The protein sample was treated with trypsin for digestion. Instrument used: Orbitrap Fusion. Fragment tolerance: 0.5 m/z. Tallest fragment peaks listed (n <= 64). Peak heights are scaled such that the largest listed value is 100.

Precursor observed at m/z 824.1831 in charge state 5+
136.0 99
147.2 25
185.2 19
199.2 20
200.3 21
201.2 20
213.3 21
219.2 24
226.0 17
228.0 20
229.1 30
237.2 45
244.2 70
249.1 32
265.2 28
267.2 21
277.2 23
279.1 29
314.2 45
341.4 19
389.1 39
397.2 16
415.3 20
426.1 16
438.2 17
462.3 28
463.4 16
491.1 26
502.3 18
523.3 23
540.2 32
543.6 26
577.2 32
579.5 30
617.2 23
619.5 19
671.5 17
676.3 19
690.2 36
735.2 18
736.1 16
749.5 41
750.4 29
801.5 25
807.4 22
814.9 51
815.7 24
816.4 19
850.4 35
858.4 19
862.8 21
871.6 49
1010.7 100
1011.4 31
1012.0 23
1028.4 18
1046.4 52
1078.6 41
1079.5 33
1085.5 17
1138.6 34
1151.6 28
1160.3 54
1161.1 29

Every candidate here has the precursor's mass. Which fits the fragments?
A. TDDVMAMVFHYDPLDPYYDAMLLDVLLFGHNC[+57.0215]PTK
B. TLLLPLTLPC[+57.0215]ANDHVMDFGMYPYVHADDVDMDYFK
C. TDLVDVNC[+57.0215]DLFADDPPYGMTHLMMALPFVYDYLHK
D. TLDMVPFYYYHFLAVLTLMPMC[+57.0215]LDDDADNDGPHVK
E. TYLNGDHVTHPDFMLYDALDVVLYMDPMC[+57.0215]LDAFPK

It is E, TYLNGDHVTHPDFMLYDALDVVLYMDPMC[+57.0215]LDAFPK. The b and y ion matches total 4 for A, 4 for B, 5 for C, 2 for D and 23 for E.

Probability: 99%
Annotation:
136.0: imm(Y)
147.2: y1
237.2: a2
244.2: y2
265.2: b2
462.3: y4
577.2: y5
676.3: b12++
690.2: y6
749.5: b13++
814.9: b14++
850.4: y7
871.6: b15++
1010.7: b17++
1046.4: b18++ or b27+++
1078.6: y9
1079.5: y9 13C
1138.6: b10
1160.3: b20++